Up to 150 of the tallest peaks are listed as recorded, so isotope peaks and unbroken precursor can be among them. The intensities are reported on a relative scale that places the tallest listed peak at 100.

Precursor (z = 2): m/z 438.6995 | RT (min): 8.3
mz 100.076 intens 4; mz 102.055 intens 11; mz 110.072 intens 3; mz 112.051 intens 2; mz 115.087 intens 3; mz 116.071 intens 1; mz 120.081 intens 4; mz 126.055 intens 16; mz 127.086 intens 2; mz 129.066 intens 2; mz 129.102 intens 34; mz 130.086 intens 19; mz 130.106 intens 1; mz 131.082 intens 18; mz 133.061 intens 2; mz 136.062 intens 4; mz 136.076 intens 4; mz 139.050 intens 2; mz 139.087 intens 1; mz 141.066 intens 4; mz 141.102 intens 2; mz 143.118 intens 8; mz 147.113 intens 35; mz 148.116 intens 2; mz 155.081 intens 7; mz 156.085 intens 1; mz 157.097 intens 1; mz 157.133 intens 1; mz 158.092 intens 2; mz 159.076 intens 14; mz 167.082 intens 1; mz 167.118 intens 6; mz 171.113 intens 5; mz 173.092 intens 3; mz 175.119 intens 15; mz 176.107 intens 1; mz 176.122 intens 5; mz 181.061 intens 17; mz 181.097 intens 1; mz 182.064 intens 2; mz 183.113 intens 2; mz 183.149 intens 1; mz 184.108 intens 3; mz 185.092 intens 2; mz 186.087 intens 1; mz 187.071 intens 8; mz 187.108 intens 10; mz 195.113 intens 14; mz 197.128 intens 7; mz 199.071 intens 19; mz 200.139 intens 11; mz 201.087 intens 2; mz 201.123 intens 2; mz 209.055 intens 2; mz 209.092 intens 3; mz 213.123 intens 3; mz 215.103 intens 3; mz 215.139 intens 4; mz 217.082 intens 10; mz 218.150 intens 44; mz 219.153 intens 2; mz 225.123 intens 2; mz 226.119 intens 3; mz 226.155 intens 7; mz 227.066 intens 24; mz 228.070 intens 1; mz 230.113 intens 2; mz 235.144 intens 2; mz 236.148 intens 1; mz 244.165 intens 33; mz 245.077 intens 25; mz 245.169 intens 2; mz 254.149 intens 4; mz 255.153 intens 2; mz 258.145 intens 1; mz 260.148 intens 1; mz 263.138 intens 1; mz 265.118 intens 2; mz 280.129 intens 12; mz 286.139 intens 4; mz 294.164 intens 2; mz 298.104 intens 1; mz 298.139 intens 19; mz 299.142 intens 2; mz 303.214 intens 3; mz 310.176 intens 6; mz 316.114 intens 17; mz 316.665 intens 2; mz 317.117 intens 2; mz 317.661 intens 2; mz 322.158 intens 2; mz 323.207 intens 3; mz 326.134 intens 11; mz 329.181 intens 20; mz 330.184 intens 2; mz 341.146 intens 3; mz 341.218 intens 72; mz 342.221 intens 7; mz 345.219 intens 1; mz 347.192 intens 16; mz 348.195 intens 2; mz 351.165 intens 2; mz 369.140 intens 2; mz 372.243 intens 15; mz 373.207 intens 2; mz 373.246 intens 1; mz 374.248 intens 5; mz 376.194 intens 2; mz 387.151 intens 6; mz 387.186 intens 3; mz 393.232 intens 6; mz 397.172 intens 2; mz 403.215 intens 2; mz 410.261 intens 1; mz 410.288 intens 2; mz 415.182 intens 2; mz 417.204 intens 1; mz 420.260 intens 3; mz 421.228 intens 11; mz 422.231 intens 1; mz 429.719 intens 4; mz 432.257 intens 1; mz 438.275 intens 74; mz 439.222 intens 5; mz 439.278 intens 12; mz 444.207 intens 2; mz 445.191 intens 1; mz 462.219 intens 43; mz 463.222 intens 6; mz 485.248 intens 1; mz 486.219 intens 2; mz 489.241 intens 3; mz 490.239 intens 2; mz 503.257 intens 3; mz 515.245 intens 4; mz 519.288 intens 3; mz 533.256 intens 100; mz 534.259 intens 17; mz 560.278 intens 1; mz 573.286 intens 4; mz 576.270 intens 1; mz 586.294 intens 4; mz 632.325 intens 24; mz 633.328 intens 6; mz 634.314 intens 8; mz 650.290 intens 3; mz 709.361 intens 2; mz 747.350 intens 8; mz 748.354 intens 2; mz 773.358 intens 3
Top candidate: EDVADEAK (0.99)
Monoisotopic mass: 875.3872 Da
Explained intensity: 50%
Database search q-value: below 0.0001
Fragment matches:
y(5)	533.26
y(2)	218.15
y(4)	462.22
y(1)	147.11
y(1)-H2O	129.10
b(2)	245.08
y(6)	632.33
b(2)-H2O	227.07
y(3)-H2O	329.18
y(1)-NH3	130.09
int(ADE)	316.11
y(5) M+1	534.26
y(3)	347.19
int(AD-CO)	159.08
a(1)	102.06
b(3)-H2O	326.13
y(2)-H2O	200.14
int(DV-CO)	187.11
a(2)	217.08
int(AD)	187.07
y(7)	747.35
int(VA-CO)	143.12
y(4) M+1	463.22
int(ADEA)	387.15
y(6) M+1	633.33
int(VA)	171.11
int(DVA)	286.14
y(5)-H2O	515.25
int(EA-CO)	173.09
int(DV)	215.10
a(4)	387.19
b(4)-H2O	397.17
int(EA)	201.09
y(7) M+1	748.35
y(2)-NH3	201.12
y(4)-H2O	444.21
y(3) M+1	348.20
y(1) M+1	148.12
y(6)^2	316.67
b(4)	415.18
y(2) M+1	219.15
y(3)-H2O M+1	330.18
int(ADE) M+1	317.12
y(4)-NH3	445.19
int(ADE-H2O)	298.10
b(2)-H2O M+1	228.07
y(1)-H2O M+1	130.11

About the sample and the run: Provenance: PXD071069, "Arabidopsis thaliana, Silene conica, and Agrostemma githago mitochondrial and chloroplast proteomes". Recorded for this sample: organism: Arabidopsis thaliana; strain: Col-0; material: purified chloroplasts from rosette leaves; time: about 9 weeks after sowing; medium: potting mix, short day (10 h light); extract: PreOmics iST lysis, S-trap tryptic digest. Protease used: trypsin. The fragmentation method was HCD, and the measurements were made on Q Exactive HF.